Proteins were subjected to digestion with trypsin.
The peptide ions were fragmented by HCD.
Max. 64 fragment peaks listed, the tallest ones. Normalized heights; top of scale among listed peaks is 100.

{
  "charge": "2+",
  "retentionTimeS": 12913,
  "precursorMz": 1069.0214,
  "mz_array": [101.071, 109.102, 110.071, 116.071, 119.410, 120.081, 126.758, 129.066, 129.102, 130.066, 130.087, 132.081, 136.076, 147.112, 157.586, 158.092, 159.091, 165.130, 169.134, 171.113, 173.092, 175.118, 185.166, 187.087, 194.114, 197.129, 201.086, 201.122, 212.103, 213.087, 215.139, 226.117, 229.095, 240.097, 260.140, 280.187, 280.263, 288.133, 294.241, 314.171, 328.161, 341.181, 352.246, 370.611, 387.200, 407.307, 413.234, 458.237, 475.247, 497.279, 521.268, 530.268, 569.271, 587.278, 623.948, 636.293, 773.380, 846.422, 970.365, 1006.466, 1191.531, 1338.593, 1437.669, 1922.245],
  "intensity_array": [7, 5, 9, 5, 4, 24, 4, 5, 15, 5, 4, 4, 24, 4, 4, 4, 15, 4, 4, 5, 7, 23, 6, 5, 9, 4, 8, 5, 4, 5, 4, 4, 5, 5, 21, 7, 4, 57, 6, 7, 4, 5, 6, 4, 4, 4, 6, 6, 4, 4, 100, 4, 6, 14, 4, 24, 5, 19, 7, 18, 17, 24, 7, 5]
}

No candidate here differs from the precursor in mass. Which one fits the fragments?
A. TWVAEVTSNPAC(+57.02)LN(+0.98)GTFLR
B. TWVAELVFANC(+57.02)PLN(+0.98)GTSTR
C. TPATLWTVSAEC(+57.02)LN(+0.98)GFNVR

Option: B; peptide: TWVAELVFANC(+57.02)PLN(+0.98)GTSTR. How many b and y ions match? 5 for A, 12 for B and 1 for C.

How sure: very high, 99%
Annotation:
* 120.081 = immonium F
* 158.092 = y1-NH3
* 159.091 = immonium W
* 171.113 = internal VA
* 173.092 = internal AE-CO
* 175.118 = y1
* 201.086 = internal AE
* 260.140 = a2
* 288.133 = b2
* 314.171 = internal AEL
* 387.200 = b3
* 413.234 = internal VAEL
* 458.237 = b4
* 521.268 = y5
* 569.271 = b5-H2O
* 587.278 = b5
* 636.293 = y6
* 846.422 = y8
* 1006.466 = y9
* 1191.531 = y11
* 1338.593 = y12
* 1437.669 = y13